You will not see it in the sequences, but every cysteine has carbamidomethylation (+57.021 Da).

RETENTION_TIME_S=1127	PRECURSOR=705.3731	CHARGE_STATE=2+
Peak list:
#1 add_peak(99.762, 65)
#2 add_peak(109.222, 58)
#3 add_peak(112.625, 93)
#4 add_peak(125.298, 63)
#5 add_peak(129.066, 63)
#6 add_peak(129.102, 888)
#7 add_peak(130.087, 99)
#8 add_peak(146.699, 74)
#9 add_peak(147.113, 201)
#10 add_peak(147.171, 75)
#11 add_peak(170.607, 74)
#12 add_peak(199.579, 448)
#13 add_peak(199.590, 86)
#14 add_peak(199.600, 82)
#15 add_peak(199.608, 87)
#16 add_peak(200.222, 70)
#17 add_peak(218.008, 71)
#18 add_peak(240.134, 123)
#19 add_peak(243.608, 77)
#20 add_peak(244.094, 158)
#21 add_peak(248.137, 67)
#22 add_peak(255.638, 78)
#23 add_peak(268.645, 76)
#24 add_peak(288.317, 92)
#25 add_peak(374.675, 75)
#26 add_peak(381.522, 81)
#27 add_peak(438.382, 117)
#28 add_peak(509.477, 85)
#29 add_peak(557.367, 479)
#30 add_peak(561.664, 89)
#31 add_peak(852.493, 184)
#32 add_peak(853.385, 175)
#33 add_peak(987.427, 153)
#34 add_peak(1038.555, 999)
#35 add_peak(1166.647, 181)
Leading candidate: NEKGEASHPLTVK (prob. 90%)
PTMs: none
Molecular formula: C60H100N18O21
Calculated monoisotopic mass: 1408.7310 Da
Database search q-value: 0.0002
Observed mass: 1408.732 Da
Residues whose order the peaks leave open: N1-E2, G4-E5, A6-H8, P9-V12
Fragment assignments: 129.102 [y1-H2O], 130.087 [y1-NH3], 147.113 [y1], 244.094 [b2], 557.367 [y5], 852.493 [y8], 853.385 [b8], 1038.555 [y10], 1166.647 [y11]

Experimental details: The specimen is from Schistosoma mansoni. Proteins were proteolysed with trypsin.